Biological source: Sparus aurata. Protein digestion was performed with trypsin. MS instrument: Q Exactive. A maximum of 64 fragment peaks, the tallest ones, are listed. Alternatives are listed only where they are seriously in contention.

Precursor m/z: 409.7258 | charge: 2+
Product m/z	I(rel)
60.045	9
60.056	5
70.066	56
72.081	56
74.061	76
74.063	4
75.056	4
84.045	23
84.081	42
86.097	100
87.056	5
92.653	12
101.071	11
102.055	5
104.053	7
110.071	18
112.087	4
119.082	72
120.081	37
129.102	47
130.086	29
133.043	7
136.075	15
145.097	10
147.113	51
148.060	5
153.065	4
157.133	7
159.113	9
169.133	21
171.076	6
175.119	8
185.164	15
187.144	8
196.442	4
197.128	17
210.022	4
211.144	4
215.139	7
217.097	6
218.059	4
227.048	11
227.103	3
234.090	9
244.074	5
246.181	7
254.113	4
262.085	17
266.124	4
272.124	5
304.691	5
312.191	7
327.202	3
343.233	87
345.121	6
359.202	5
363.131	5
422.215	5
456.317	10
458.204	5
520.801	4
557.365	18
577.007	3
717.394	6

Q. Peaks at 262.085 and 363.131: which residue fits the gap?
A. The peaks are 101.046 apart, matching threonine (T) with residue mass 101.048.

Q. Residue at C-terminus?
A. Lysine, symbol K.

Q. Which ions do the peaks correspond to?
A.
  147.113 y1
  246.181 y2
  343.233 y3
  456.317 y4
  557.365 y5
  717.394 y6
  359.202 y6 2+
  262.085 b2
  363.131 b3
  129.102 y1-H2O
  130.086 y1-NH3
  244.074 b2-H2O
  345.121 b3-H2O
  458.204 b4-H2O
  74.061 a1
  234.090 a2
  169.133 internal PV-CO
  187.144 internal TL-CO
  197.128 internal PV
  211.144 internal LP
  215.139 internal TL
  312.191 internal TLP
  70.066 Imm-P
  72.081 Imm-V
  84.081 Imm-K-NH3
  86.097 Imm-L/I
  133.043 Imm-C(cam)

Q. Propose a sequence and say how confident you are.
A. TC[+57.0215]TLPVK
Confidence in the match: near certain

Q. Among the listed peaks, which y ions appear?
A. y1, y2, y3, y4, y5 and y6.

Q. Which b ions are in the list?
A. b2 and b3.